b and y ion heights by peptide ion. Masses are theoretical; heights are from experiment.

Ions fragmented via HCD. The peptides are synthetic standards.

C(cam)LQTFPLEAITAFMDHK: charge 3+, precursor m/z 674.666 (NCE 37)
147.1128 -- 21 y1+;
274.1220 -- 35 b2+;
284.1717 -- 83 y2+;
374.6760 -- 6 y6++;
399.1987 -- 22 y3+;
402.1806 -- 24 b3+;
503.2282 -- 25 b4+;
530.2391 -- 26 y4+;
650.2966 -- 39 b5+;
677.3076 -- 50 y5+;
686.8501 -- 5 y12++;
747.3494 -- 5 b6+;
748.3447 -- 51 y6+;
849.3923 -- 100 y7+;
860.4335 -- 8 b7+;
962.4764 -- 23 y8+;
1033.5135 -- 34 y9+;
1162.5562 -- 30 y10+;
1275.6401 -- 8 y11+;
1372.6930 -- 17 y12+

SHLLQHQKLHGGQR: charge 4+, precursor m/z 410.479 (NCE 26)
175.1190 -- 2 y1+;
209.1139 -- 1 y4++;
225.0982 -- 35 b2+;
277.6433 -- 10 y5++;
303.1775 -- 1 y2+;
334.1854 -- 2 y6++;
338.1823 -- 13 b3+;
354.1968 -- 13 y9+++;
358.6956 -- 5 b6++;
360.1990 -- 4 y3+;
396.8830 -- 3 y10+++;
398.2328 -- 8 y7++;
408.2316 -- 20 b10+++;
417.2205 -- 32 y4+;
422.7249 -- 3 b7++;
427.2388 -- 2 b11+++;
434.5777 -- 21 y11+++;
451.2664 -- 7 b4+;
462.2621 -- 11 y8++;
472.2724 -- 100 y12+++;
517.9587 -- 5 y13+++;
530.7916 -- 25 y9++;
554.2794 -- 7 y5+;
579.3250 -- 6 b5+;
594.8209 -- 6 y10++;
651.3629 -- 2 y11++;
667.3634 -- 3 y6+;
795.4584 -- 2 y7+

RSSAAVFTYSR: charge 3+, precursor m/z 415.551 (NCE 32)
175.1190 -- 28 y1+;
237.1270 -- 8 b5++;
244.1404 -- 1 b2+;
262.1510 -- 13 y2+;
331.1725 -- 4 b3+;
402.2096 -- 28 b4+;
425.2143 -- 36 y3+;
473.2467 -- 100 b5+;
526.2620 -- 62 y4+;
572.3151 -- 48 b6+;
673.3304 -- 43 y5+;
719.3835 -- 6 b7+;
772.3988 -- 3 y6+

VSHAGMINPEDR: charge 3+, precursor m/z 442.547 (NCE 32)
175.1190 -- 20 y1+;
187.1077 -- 1 b2+;
258.6243 -- 41 y4++;
290.1459 -- 22 y2+;
292.1365 -- 1 b6++;
315.6457 -- 1 y5++;
324.1666 -- 7 b3+;
395.2037 -- 6 b4+;
405.7000 -- 1 b8++;
419.1885 -- 18 y3+;
452.2252 -- 19 b5+;
516.2413 -- 100 y4+;
583.2657 -- 54 b6+;
613.7828 -- 1 y11++;
630.2842 -- 18 y5+;
696.3497 -- 13 b7+;
743.3682 -- 2 y6+;
810.3927 -- 3 b8+;
931.4302 -- 1 y8+;
1002.4673 -- 1 y9+